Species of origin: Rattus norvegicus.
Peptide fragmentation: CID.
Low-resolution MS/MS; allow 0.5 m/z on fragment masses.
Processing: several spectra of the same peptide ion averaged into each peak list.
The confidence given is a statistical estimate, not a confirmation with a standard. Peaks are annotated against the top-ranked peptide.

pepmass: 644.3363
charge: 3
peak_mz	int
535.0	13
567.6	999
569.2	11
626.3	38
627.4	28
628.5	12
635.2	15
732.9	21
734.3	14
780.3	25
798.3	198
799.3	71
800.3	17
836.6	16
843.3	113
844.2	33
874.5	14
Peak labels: 567.6 = y10++; 732.9 = y13++; 843.3 = y15++; 798.3 = b7; 780.3 = b7-H2O; 799.3 = b7 13C
Top hit: VM(+15.99)GYSEDPRPLLAPELK
Probability correct: 0.90
Chemical formula: C86H139N21O27S
Calculated mass: 1929.9870 Da
Species: Rattus norvegicus